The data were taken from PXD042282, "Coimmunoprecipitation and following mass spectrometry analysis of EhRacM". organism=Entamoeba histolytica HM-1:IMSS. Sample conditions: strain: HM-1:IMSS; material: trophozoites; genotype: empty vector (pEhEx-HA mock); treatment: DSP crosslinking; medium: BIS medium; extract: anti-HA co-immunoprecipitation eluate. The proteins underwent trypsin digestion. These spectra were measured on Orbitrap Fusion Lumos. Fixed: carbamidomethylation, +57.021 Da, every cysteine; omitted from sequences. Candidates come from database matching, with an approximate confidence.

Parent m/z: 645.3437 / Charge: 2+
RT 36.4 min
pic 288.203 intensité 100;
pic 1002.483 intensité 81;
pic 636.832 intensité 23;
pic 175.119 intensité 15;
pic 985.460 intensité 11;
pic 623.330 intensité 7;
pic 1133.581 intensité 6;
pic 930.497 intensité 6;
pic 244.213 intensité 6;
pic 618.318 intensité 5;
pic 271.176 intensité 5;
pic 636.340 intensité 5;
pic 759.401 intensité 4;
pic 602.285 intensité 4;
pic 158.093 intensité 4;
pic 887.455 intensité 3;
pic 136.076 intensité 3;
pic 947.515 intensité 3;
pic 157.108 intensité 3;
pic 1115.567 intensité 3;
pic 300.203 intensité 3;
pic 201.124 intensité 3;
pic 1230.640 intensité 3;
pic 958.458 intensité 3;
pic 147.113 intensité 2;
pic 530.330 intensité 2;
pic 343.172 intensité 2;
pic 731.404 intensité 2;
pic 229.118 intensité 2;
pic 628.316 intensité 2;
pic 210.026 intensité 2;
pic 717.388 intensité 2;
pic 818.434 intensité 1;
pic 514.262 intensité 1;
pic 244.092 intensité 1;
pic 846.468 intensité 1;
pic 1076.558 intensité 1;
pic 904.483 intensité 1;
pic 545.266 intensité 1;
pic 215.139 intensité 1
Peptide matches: {"RGETTTIQDLR": "very strong"}
Modifications: none
Molecular formula: C52H92N18O20
Theoretical neutral mass: 1288.6735 Da
Error: -0.5 ppm
Matched intensity: 85%
Bonds covered: 9 of 10
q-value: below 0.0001
Species: Entamoeba histolytica
Neutral mass: 1288.673 Da
Stretches of unproven order: T6-I7
Fragment annotation:
* 288.203 = y2
* 1002.483 = b9
* 636.832 = prec-NH3^2+
* 175.119 = y1
* 985.460 = b9-NH3
* 1133.581 = y10
* 271.176 = y2-NH3
* 636.340 = prec-H2O^2+
* 759.401 = b7
* 158.093 = y1-NH3
* 887.455 = b8
* 947.515 = y8
* 157.108 = y1-H2O
* 1115.567 = b10
* 201.124 = int. DL-CO
* 343.172 = b3
* 731.404 = a7
* 229.118 = int. DL
* 514.262 = y4-NH3
* 244.092 = int. QD
* 846.468 = y7
* 1076.558 = y9
* 545.266 = b5
* 215.139 = int. TI